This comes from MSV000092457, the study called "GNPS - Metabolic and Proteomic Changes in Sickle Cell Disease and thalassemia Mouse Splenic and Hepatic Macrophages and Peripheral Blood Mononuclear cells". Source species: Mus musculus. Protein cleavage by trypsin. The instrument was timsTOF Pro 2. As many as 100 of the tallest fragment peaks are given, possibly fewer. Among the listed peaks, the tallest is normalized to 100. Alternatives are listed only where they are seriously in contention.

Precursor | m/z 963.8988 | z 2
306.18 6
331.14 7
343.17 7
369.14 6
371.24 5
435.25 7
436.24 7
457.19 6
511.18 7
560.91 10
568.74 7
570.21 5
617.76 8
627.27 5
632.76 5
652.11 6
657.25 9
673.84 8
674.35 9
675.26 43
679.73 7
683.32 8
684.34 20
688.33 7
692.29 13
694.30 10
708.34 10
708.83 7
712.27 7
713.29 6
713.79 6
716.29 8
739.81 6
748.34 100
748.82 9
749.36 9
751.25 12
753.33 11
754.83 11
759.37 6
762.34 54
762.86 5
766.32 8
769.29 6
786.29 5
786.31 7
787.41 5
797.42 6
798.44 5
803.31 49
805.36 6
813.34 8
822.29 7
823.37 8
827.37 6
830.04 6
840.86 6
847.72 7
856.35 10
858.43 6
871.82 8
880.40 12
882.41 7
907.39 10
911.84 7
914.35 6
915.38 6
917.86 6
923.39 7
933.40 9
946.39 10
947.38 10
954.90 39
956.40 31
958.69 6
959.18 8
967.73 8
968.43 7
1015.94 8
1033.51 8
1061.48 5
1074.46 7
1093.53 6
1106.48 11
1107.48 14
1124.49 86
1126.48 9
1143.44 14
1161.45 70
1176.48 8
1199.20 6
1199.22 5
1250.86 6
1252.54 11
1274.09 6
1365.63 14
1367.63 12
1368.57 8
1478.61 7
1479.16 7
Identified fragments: 617.76 y10-18^2 | 657.25 b6-18 | 675.26 b6 | 739.81 y12-17^2 | 748.34 y5-18 | 786.29 b7-17 | 803.31 b7 | 805.36 y6-18 | 823.37 y6 | 856.35 y14^2 | 880.40 y7 | 954.90 parent-18^2 | 1106.48 y9-18 | 1107.48 y9-18 13C | 1124.49 y9 | 1143.44 b11-18 | 1161.45 b11 | 1252.54 y10 | 1478.61 y12-17
Candidate: NTSEQDQPM[Oxidation]GGW[Dioxidation]EMIR (0.20); or NTSEQDQPM[Oxidation]GGWEM[Dioxidation]IR (0.15)
The site of the modification is ambiguous.
Observed mass: 1925.783 Da